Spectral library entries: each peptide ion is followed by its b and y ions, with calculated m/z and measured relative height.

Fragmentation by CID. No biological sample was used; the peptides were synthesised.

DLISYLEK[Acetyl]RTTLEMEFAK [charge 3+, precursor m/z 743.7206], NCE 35
944.480 -- 100 (y15++)
867.428 -- 81 (y7)
868.450 -- 50 (b14++)
1001.022 -- 45 (y16++)
754.344 -- 27 (y6)
819.432 -- 23 (y13++)
625.301 -- 20 (y5)
802.930 -- 18 (b13++)
1042.024 -- 18 (b17++)
681.867 -- 17 (b11++)
762.890 -- 17 (y12++)
613.316 -- 16 (y10++)
698.369 -- 14 (y11++)
968.476 -- 12 (y8)
631.343 -- 11 (b10++)
580.819 -- 10 (b9++)
705.382 -- 9 (b6)
900.964 -- 9 (y14++)
342.202 -- 7 (b3)
1006.506 -- 7 (b16++)
229.118 -- 5 (b2)
494.261 -- 5 (y4)
592.298 -- 5 (b5)
1004.530 -- 5 (b8)
365.218 -- 4 (y3)
429.234 -- 4 (b4)
932.972 -- 4 (b15++)
1069.523 -- 4 (y9)
247.634 -- 3 (y4++)
834.424 -- 3 (b7)
434.218 -- 2 (y7++)
484.742 -- 2 (y8++)
1261.679 -- 2 (b10)
218.150 -- 1 (y2)
377.676 -- 1 (y6++)
535.265 -- 1 (y9++)
1160.631 -- 1 (b9)
1362.726 -- 1 (b11)

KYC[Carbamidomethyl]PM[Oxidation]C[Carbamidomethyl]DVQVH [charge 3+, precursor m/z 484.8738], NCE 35
501.213 -- 100 (y8++)
597.299 -- 77 (y5)
452.196 -- 60 (b3)
757.330 -- 23 (y6)
348.646 -- 22 (b5++)
383.204 -- 18 (y3)
581.228 -- 15 (y9++)
428.661 -- 14 (b6++)
379.169 -- 12 (y6++)
649.272 -- 12 (b10++)
662.760 -- 12 (y10++)
156.077 -- 11 (y1)
535.709 -- 11 (b8++)
696.284 -- 9 (b5)
255.145 -- 8 (y2)
241.640 -- 7 (y4++)
292.166 -- 6 (b2)
549.249 -- 6 (b4)
599.738 -- 5 (b9++)
275.128 -- 4 (b4++)
299.153 -- 2 (y5++)
856.315 -- 2 (b6)
971.342 -- 2 (b7)

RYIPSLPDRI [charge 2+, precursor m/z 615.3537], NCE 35
942.504 -- 100 (b8)
288.203 -- 63 (y2)
730.425 -- 47 (b6)
549.806 -- 44 (b9++)
797.452 -- 30 (y7)
1073.599 -- 21 (y9)
433.256 -- 16 (b3)
500.283 -- 9 (y4)
910.536 -- 8 (y8)
320.172 -- 5 (b2)
700.399 -- 5 (y6)
399.229 -- 3 (y7++)
309.174 -- 2 (b5++)
455.771 -- 2 (y8++)
530.309 -- 2 (b4)
537.303 -- 1 (y9++)
827.477 -- 1 (b7)

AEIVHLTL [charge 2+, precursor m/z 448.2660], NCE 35
695.445 -- 100 (y6)
764.430 -- 69 (b7)
201.087 -- 48 (b2)
382.719 -- 47 (b7++)
582.361 -- 36 (y5)
314.171 -- 16 (b3)
483.293 -- 16 (y4)
663.382 -- 12 (b6)
348.226 -- 10 (y6++)
132.102 -- 8 (y1)
233.150 -- 8 (y2)
413.239 -- 8 (b4)
550.298 -- 7 (b5)
346.234 -- 4 (y3)
412.747 -- 2 (y7++)
824.488 -- 2 (y7)
332.195 -- 1 (b6++)

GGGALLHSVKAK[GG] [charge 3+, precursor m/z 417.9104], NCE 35
569.341 -- 100 (y10++)
505.311 -- 23 (y8++)
448.769 -- 20 (y7++)
540.830 -- 20 (y9++)
243.109 -- 6 (b4)
356.193 -- 5 (b5)
392.227 -- 4 (y6++)
460.288 -- 3 (y3)
496.288 -- 3 (b11++)
597.851 -- 3 (y11++)
172.072 -- 2 (b3)
646.388 -- 2 (y5)
261.156 -- 1 (y1)
396.722 -- 1 (b9++)

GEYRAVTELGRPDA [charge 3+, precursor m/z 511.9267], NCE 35
453.719 -- 100 (b8++)
628.341 -- 80 (y6)
616.823 -- 74 (b11++)
674.354 -- 68 (y12++)
429.719 -- 56 (y8++)
722.863 -- 49 (b13++)
906.432 -- 46 (b8)
676.341 -- 44 (b6)
458.236 -- 40 (y4)
302.135 -- 38 (y3)
506.236 -- 35 (b4)
314.674 -- 33 (y6++)
338.674 -- 27 (b6++)
389.198 -- 27 (b7++)
858.432 -- 21 (y8)
538.772 -- 19 (b10++)
757.384 -- 19 (y7)
777.389 -- 17 (b7)
479.254 -- 16 (y9++)
665.349 -- 16 (b12++)
379.196 -- 15 (y7++)
187.071 -- 7 (b2)
577.273 -- 7 (b5)
592.823 -- 7 (y11++)
515.257 -- 6 (y5)
205.082 -- 2 (y2)
350.135 -- 2 (b3)
258.132 -- 1 (y5++)

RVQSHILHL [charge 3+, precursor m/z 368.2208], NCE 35
486.280 -- 100 (b8++)
495.329 -- 70 (y4)
417.751 -- 27 (b7++)
304.667 -- 21 (b5++)
361.209 -- 18 (b6++)
132.102 -- 14 (y1)
834.494 -- 14 (b7)
269.161 -- 13 (y2)
471.267 -- 13 (b4)
382.245 -- 11 (y3)
608.326 -- 10 (b5)
316.698 -- 9 (y5++)
384.235 -- 7 (b3)
721.410 -- 5 (b6)
256.177 -- 3 (b2)
632.388 -- 3 (y5)
192.621 -- 1 (b3++)
248.168 -- 1 (y4++)
473.777 -- 1 (y8++)
719.420 -- 1 (y6)

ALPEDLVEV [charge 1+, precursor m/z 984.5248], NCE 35
738.403 -- 100 (b7)
867.446 -- 85 (b8)
800.404 -- 83 (y7)
639.335 -- 29 (b6)
526.251 -- 14 (b5)
411.224 -- 2 (b4)

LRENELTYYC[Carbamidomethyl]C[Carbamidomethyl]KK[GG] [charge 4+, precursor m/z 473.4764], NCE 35
568.747 -- 100 (y7++)
518.223 -- 31 (y6++)
378.206 -- 26 (b6++)
642.321 -- 14 (b5)
379.500 -- 13 (y7+++)
436.691 -- 13 (y5++)
428.730 -- 12 (b7++)
625.289 -- 12 (y8++)
417.195 -- 8 (y8+++)
321.664 -- 6 (b5++)
355.160 -- 3 (y4++)
593.271 -- 3 (y12+++)
755.405 -- 3 (b6)
460.209 -- 2 (y9+++)
510.261 -- 2 (b8++)
872.375 -- 2 (y5)
237.109 -- 1 (y4+++)
261.156 -- 1 (y1)
270.192 -- 1 (b2)
513.278 -- 1 (b4)
549.281 -- 1 (y3)
709.312 -- 1 (y4)

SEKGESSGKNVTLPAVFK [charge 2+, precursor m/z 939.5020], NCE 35
1317.664 -- 100 (b13)
561.340 -- 76 (y5)
831.465 -- 66 (y16++)
866.449 -- 29 (b17++)
1347.763 -- 29 (y13)
792.915 -- 28 (b16++)
767.417 -- 26 (y15++)
988.583 -- 26 (y9)
775.471 -- 24 (y7)
874.540 -- 24 (y8)
1584.823 -- 23 (b16)
674.424 -- 21 (y6)
890.421 -- 20 (b9)
1103.533 -- 20 (b11)
1173.699 -- 18 (y11)
1260.731 -- 18 (y12)
1204.580 -- 12 (b12)
294.181 -- 11 (y2)
1533.827 -- 11 (y15)
531.241 -- 10 (b5)
895.986 -- 9 (y17++)
1485.754 -- 9 (b15)
1116.678 -- 7 (y10)
393.250 -- 6 (y3)
743.381 -- 6 (b15++)
618.273 -- 5 (b6)
659.336 -- 4 (b13++)
705.305 -- 4 (b7)
762.326 -- 4 (b8)
1004.464 -- 4 (b10)
464.287 -- 3 (y4)
738.906 -- 3 (y14++)
1476.806 -- 3 (y14)
402.198 -- 2 (b4)
707.862 -- 2 (b14++)
1731.891 -- 2 (b17)
494.795 -- 1 (y9++)
630.869 -- 1 (y12++)

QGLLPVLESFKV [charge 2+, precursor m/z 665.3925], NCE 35
918.529 -- 100 (y8)
299.171 -- 21 (b3)
1031.614 -- 18 (y9)
412.255 -- 17 (b4)
459.768 -- 14 (y8++)
480.282 -- 13 (y4)
609.324 -- 12 (y5)
722.408 -- 11 (y6)
516.310 -- 5 (y9++)
601.363 -- 5 (y11++)
608.377 -- 5 (b6)
850.503 -- 5 (b8)
1084.604 -- 5 (b10)
246.181 -- 4 (y2)
821.477 -- 4 (y7)
606.853 -- 3 (b11++)
721.461 -- 3 (b7)
1144.698 -- 3 (y10)
393.250 -- 2 (y3)
411.242 -- 2 (y7++)
509.308 -- 2 (b5)
572.852 -- 2 (y10++)
1201.719 -- 1 (y11)

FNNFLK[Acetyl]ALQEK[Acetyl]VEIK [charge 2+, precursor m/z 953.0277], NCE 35
1099.636 -- 100 (y9)
1269.741 -- 63 (y10)
915.515 -- 50 (y7)
1028.599 -- 45 (y8)
787.456 -- 31 (y6)
1382.825 -- 28 (y11)
806.420 -- 26 (b6)
1516.816 -- 23 (b12)
658.413 -- 20 (y5)
389.239 -- 16 (y3)
990.541 -- 16 (b8)
1417.747 -- 15 (b11)
877.457 -- 14 (b7)
488.308 -- 13 (y4)
1118.599 -- 12 (b9)
1247.642 -- 11 (b10)
1645.858 -- 11 (b13)
636.314 -- 10 (b5)
1758.943 -- 10 (b14)
523.230 -- 7 (b4)
1529.894 -- 7 (y12)
822.472 -- 6 (y13++)
823.433 -- 6 (b13++)
376.162 -- 4 (b3)
765.451 -- 4 (y12++)
691.916 -- 3 (y11++)
879.493 -- 3 (y14++)
758.912 -- 2 (b12++)
879.975 -- 2 (b14++)
709.377 -- 1 (b11++)
1643.937 -- 1 (y13)

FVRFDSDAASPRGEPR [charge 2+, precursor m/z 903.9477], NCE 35
867.400 -- 100 (b7)
665.341 -- 94 (b5)
940.496 -- 76 (y9)
1142.555 -- 54 (y11)
816.892 -- 50 (b15++)
1535.724 -- 26 (b14)
768.365 -- 16 (b14++)
272.172 -- 15 (y2)
458.236 -- 10 (y4)
403.245 -- 6 (b3)
752.373 -- 6 (b6)
780.879 -- 6 (y14++)
869.459 -- 6 (y8)
1096.506 -- 6 (b10)
1349.660 -- 6 (b12)
711.390 -- 4 (y6)
798.422 -- 4 (y7)
550.314 -- 3 (b4)
571.781 -- 3 (y11++)
675.333 -- 3 (b12++)
938.437 -- 3 (b8)
1009.474 -- 3 (b9)
1055.523 -- 3 (y10)
1257.582 -- 3 (y12)
1404.650 -- 3 (y13)
1406.681 -- 3 (b13)
1632.776 -- 3 (b15)
614.337 -- 1 (y5)
702.829 -- 1 (y13++)
703.844 -- 1 (b13++)
830.414 -- 1 (y15++)

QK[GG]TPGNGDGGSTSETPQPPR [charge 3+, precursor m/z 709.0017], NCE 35
594.336 -- 100 (y5)
878.890 -- 84 (b17++)
369.224 -- 77 (y3)
766.335 -- 64 (b15++)
695.383 -- 55 (y6)
911.458 -- 43 (y8)
824.426 -- 38 (y7)
651.289 -- 31 (b13++)
607.773 -- 23 (b12++)
827.377 -- 20 (y17++)
912.417 -- 19 (b8)
1012.506 -- 19 (y9)
472.251 -- 13 (b3)
557.250 -- 13 (b11++)
664.807 -- 10 (y13++)
693.318 -- 10 (y14++)
370.688 -- 9 (b6++)
506.757 -- 9 (y9++)
297.672 -- 8 (y5++)
497.283 -- 7 (y4)
513.734 -- 6 (b10++)
877.901 -- 6 (y18++)
348.195 -- 5 (y6++)
578.783 -- 5 (y11++)
740.369 -- 5 (b6)
1113.492 -- 5 (b11)
285.156 -- 4 (b4++)
550.273 -- 4 (y10++)
1026.460 -- 4 (b10)
1531.662 -- 4 (b15)
272.172 -- 3 (y2)
371.204 -- 3 (b2)
456.712 -- 3 (b8++)
626.326 -- 3 (b5)
715.811 -- 3 (b14++)
927.417 -- 3 (b18++)
1099.538 -- 3 (y10)
1156.559 -- 3 (y11)
569.304 -- 2 (b4)
797.390 -- 2 (b7)
814.861 -- 2 (b16++)
975.943 -- 2 (b19++)
1214.540 -- 2 (b12)
399.199 -- 1 (b7++)
412.717 -- 1 (y7++)
485.223 -- 1 (b9++)
750.340 -- 1 (y15++)
778.850 -- 1 (y16++)
1430.614 -- 1 (b14)